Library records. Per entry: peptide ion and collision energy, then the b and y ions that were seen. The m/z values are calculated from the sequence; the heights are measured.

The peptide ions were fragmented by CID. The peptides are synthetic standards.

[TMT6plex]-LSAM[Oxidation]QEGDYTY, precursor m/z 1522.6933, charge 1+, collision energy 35
430.286 = 2 b2
501.323 = 8 b3
648.359 = 5 b4
776.417 = 7 b5
875.342 = 1 y7
905.460 = 24 b6
962.481 = 5 b7
1022.377 = 1 y8
1077.508 = 100 b8
1180.446 = 2 y10
1240.572 = 49 b9
1341.619 = 49 b10

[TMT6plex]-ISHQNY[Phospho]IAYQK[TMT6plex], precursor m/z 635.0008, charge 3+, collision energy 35
334.202 = 3 y3++
343.254 = 2 b1
348.206 = 2 b4++
369.721 = 1 y4++
376.276 = 35 y1
405.227 = 9 b5++
426.263 = 2 y5++
430.286 = 2 b2
504.334 = 33 y2
526.742 = 52 b6++
547.778 = 3 y6++
567.345 = 10 b3
583.284 = 76 b7++
604.799 = 26 y7++
618.802 = 100 b8++
667.398 = 44 y3
668.829 = 16 y8++
695.404 = 7 b4
700.334 = 18 b9++
737.358 = 4 y9++
738.435 = 41 y4
764.363 = 14 b10++
780.874 = 2 y10++
809.447 = 1 b5
851.519 = 13 y5
1052.476 = 2 b6
1094.548 = 5 y6
1208.591 = 2 y7
1236.598 = 3 b8

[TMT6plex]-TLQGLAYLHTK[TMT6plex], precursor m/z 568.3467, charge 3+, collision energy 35
239.165 = 2 y2++
307.695 = 28 y3++
331.218 = 2 b1
364.237 = 8 y4++
376.276 = 35 y1
444.302 = 3 b2
445.768 = 10 y5++
477.323 = 81 y2
481.287 = 6 y6++
537.829 = 2 y7++
572.361 = 2 b3
613.858 = 18 b9++
614.382 = 100 y3
629.382 = 16 b4
630.369 = 5 y9++
664.382 = 25 b10++
686.911 = 3 y10++
727.466 = 16 y4
742.466 = 16 b5
813.503 = 60 b6
890.530 = 5 y5
961.567 = 2 y6
976.567 = 38 b7
1089.651 = 30 b8

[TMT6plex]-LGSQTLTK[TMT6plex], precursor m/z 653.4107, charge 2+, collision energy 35
343.254 = 36 b1
346.231 = 2 y4++
376.276 = 43 y1
400.276 = 17 b2
453.777 = 1 y6++
477.323 = 53 y2
482.287 = 1 y7++
487.308 = 25 b3
590.407 = 30 y3
615.366 = 31 b4
691.455 = 37 y4
716.414 = 27 b5
819.514 = 16 y5
829.498 = 34 b6
906.546 = 23 y6
930.546 = 30 b7
963.567 = 100 y7

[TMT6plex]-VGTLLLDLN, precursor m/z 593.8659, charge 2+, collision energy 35
246.145 = 11 y2
329.239 = 3 b1
361.172 = 20 y3
474.256 = 17 y4
487.308 = 6 b3
600.392 = 9 b4
713.476 = 46 b5
826.560 = 63 b6
941.587 = 100 b7
1054.671 = 37 b8

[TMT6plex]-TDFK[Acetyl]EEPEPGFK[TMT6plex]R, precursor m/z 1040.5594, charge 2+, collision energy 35
331.218 = 3 b1
446.245 = 34 b2
530.311 = 7 y7++
532.377 = 2 y2
593.313 = 11 b3
594.832 = 7 y8++
659.354 = 5 y9++
672.830 = 1 b9++
679.445 = 4 y3
736.467 = 5 y4
763.419 = 23 b4
774.875 = 8 b11++
817.941 = 22 y11++
833.519 = 100 y5
875.454 = 6 y12++
892.461 = 40 b5
953.504 = 4 b12++
962.562 = 43 y6
1021.504 = 50 b6
1059.615 = 54 y7
1118.557 = 2 b7
1188.657 = 12 y8
1247.599 = 38 b8
1317.700 = 7 y9
1487.806 = 2 y10
1634.874 = 6 y11
1749.901 = 2 y12
1906.000 = 2 b12

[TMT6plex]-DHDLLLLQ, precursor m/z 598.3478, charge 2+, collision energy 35
260.160 = 10 y2
355.687 = 7 b4++
373.245 = 3 y3
412.229 = 41 b5++
468.771 = 100 b6++
482.256 = 1 b2
486.329 = 2 y4
525.313 = 42 b7++
710.367 = 5 b4
823.451 = 17 b5
936.535 = 29 b6
1049.619 = 15 b7

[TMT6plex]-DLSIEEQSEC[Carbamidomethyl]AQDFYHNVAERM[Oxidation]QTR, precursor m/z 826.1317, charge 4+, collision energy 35
345.197 = 4 b1
354.185 = 2 y5++
419.875 = 1 y10+++
458.281 = 10 b2
503.759 = 1 y8++
545.313 = 22 b3
551.261 = 1 y4
560.780 = 3 y9++
561.595 = 4 y13+++
604.281 = 3 y14+++
629.309 = 9 y10++
658.397 = 47 b4
681.304 = 21 y16+++
707.362 = 3 y5
724.318 = 10 y17+++
753.329 = 29 y18+++
784.375 = 41 y12++
787.440 = 63 b5
796.015 = 9 y19+++
839.029 = 2 y20+++
841.889 = 32 y13++
882.043 = 4 y21+++
905.918 = 56 y14++
907.441 = 11 y7
916.482 = 39 b6
917.755 = 16 b21+++
919.738 = 1 y22+++
941.437 = 72 y15++
948.749 = 2 y23+++
966.767 = 1 b22+++
986.443 = 2 y24+++
1009.453 = 1 b23+++
1021.452 = 100 y16++
1043.136 = 5 b24+++
1044.541 = 29 b7
1085.973 = 52 y17++
1091.483 = 2 b16++
1120.553 = 8 y9
1129.489 = 83 y18++
1131.573 = 10 b8
1193.519 = 13 y19++
1198.039 = 1 b18++
1258.040 = 6 y20++
1260.616 = 10 b9
1298.079 = 2 b20++
1322.561 = 2 y21++
1420.646 = 2 b10
1491.683 = 1 b11

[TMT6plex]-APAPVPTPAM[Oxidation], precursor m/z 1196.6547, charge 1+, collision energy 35
334.143 = 1 y3
398.260 = 2 b2
469.297 = 16 b3
532.244 = 23 y5
566.350 = 4 b4
665.418 = 100 b5
728.365 = 20 y7
762.471 = 1 b6
799.402 = 2 y8
863.519 = 49 b7
896.455 = 69 y9
1031.609 = 35 b9